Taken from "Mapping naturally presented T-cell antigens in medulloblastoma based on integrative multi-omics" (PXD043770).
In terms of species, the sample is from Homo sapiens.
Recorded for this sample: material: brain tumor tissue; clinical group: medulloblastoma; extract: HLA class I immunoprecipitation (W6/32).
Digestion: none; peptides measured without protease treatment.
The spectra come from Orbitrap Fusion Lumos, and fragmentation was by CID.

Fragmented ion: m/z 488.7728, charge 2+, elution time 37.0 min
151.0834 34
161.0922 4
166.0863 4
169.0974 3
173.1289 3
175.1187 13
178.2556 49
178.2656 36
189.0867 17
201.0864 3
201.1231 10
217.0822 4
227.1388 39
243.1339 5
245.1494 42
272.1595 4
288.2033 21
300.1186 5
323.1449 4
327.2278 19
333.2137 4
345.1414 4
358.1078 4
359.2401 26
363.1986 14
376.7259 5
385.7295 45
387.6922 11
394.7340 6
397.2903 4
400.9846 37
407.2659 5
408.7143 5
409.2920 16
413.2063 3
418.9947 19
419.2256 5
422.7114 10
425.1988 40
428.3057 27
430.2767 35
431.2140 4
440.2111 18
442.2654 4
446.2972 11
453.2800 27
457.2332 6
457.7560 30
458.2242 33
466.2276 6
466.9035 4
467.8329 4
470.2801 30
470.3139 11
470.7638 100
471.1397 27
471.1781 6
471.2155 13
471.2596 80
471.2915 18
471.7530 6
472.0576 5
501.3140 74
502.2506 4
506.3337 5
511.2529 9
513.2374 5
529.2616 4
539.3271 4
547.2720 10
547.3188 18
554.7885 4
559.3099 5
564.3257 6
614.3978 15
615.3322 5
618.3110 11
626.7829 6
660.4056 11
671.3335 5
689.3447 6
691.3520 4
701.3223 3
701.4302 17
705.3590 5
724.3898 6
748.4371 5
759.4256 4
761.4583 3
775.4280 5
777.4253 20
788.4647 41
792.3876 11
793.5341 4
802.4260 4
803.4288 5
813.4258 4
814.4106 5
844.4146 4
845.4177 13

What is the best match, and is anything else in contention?
TSSSLAAALR (confident, 99%)

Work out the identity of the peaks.
175.1187 [y1]; 288.2033 [y2]; 359.2401 [y3]; 430.2767 [y4]; 501.3140 [y5]; 614.3978 [y6]; 701.4302 [y7]; 788.4647 [y8]; 394.7340 [y8^2+]; 189.0867 [b2]; 547.2720 [b6]; 618.3110 [b7]; 689.3447 [b8]; 802.4260 [b9]; 385.7295 [y8-18^2+]; 345.1414 [b4-18]; 458.2242 [b5-18]; 529.2616 [b6-18]; 671.3335 [b8-18]; 161.0922 [a2]; 272.1595 [internal-SLA]
Likely co-fragmented peptide: DTTLAITSR (2+), giving 217.0822 [b2]; 363.1986 [y3]; 431.2140 [b4]; 502.2506 [b5]; 547.3188 [y5]; 615.3322 [b6]; 660.4056 [y6]